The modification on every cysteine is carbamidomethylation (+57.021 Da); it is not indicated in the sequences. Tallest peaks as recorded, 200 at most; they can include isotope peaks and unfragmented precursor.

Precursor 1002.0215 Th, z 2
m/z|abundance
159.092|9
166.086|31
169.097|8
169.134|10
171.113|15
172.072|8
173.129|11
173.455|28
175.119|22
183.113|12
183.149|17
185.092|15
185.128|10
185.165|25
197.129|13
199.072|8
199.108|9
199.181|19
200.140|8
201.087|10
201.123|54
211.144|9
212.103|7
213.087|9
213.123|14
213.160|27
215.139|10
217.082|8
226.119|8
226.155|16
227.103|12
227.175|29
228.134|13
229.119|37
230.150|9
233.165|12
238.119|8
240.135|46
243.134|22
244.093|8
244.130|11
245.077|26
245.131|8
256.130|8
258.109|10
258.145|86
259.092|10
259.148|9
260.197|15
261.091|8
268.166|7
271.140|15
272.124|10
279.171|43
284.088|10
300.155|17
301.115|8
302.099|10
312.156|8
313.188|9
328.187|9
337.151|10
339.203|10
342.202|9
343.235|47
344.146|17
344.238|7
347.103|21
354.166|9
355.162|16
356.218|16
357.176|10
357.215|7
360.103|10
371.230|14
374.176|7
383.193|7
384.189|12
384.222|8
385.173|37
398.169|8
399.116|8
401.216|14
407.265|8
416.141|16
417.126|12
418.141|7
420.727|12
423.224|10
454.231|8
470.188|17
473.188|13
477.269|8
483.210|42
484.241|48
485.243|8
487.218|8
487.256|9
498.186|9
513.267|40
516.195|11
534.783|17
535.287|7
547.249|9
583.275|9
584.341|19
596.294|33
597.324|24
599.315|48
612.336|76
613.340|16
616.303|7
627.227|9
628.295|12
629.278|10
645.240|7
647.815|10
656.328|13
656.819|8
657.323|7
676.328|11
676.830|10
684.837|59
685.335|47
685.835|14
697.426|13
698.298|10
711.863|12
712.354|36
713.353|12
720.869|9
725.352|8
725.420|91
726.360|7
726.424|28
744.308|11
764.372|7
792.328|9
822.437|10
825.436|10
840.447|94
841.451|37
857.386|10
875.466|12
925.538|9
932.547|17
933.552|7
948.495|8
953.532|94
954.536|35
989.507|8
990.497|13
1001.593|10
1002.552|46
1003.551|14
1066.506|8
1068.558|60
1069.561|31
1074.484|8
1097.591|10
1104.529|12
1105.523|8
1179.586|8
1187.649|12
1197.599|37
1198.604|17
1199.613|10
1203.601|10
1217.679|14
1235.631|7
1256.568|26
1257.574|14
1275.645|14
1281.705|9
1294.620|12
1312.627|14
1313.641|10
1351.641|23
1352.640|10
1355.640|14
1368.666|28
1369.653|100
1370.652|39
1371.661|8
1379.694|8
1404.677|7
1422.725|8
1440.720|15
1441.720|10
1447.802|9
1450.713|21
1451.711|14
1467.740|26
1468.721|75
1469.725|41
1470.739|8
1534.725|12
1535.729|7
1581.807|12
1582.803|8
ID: KPSAEVIDIDENGVISGLF
Posterior probability: 99%
Calculated mass: 2002.0259 Da
Mass error: +1.3 ppm
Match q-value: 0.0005
Measured neutral mass: 2002.028 Da
Fragment matches: y1+ 166.086; b2+ 226.155; internal PSA-H2O 238.119; internal ISG-H2O 240.135; internal PSA 256.130; internal ISG 258.145; internal ISG M+1 259.148; internal NGV 271.140; y2+ 279.171; internal AEV 300.155; internal ENG 301.115; b3+ 313.188; internal VID 328.187; internal EVI 342.202; internal DID 344.146; internal GVIS 357.215; internal ISGL 371.230; b4+ 384.222; internal PSAE 385.173; internal DENG 416.141; y4+ 423.224; internal DIDE 473.188; b9++ 477.269; internal PSAEV 484.241; internal PSAEV M+1 485.243; b5+ 513.267; b10++ 534.783; b10++ M+1 535.287; a6+ 584.341; internal PSAEVI 597.324; b6+ 612.336; b6+ M+1 613.340; b12-NH3++ 647.815; b12++ 656.328; b13-NH3++ 676.328; b13-NH3++ M+1 676.830; b13++ 684.837; b13++ M+1 685.335; b13++ M+2 685.835; a7+ 697.426; b7+ 725.420; b7+ M+1 726.424; b8-H2O+ 822.437; b8+ 840.447; b8+ M+1 841.451; a9+ 925.538; b9+ 953.532; b9+ M+1 954.536; b10+ 1068.558; b10+ M+1 1069.561; b11-H2O+ 1179.586; b11+ 1197.599; b11+ M+1 1198.604; b11+ M+2 1199.613; b12-NH3+ 1294.620; b13-NH3+ 1351.641; b13-NH3+ M+1 1352.640; b13+ 1368.666; b14-NH3+ 1450.713; b14-NH3+ M+1 1451.711; b14+ 1467.740

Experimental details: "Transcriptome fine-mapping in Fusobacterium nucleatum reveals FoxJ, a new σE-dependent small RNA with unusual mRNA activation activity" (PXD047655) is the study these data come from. The biological source of the sample is Fusobacterium nucleatum subsp. nucleatum ATCC 23726. Recorded for this sample: strain: ATCC 23726; material: cells; genome: NZ_CP028109.1. Cleaved with trypsin. Instrument: Orbitrap Fusion, HCD.